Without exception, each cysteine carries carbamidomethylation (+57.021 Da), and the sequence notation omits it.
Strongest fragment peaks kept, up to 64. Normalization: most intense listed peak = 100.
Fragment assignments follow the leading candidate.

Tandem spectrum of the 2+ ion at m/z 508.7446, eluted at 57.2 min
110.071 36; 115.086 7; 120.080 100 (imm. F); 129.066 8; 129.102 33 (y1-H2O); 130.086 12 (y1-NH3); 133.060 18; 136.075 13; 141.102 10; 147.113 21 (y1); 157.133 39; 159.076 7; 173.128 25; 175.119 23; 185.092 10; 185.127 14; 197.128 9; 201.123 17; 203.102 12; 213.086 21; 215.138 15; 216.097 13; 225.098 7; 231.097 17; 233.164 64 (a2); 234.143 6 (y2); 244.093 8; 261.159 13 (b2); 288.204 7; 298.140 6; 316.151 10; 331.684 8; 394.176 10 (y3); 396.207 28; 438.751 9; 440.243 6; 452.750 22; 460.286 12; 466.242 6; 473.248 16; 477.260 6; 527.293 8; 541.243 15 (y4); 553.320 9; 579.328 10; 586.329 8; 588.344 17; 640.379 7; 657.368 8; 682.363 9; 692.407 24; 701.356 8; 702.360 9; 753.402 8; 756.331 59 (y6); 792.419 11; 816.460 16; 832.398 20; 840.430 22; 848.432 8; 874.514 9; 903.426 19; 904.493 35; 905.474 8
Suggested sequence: LFSQFCSK (99%)
Theoretical neutral mass: 1015.4797 Da | Mass error: -5.0 ppm | Intensity explained: 31% | Bond coverage: 5 of 7 | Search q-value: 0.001 | Observed mass: 1015.475 Da | Residues the ladder does not order: L1-F2, S3-Q4

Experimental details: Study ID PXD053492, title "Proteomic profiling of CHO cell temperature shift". The sample was taken from Cricetulus griseus. Sample details: strain: CHO-K1 (monoclonal antibody producing); material: cells; medium: SFM-II; treatment: 37 °C (no shift). The digesting enzyme was trypsin. Instrument = Orbitrap Eclipse; fragmentation = HCD.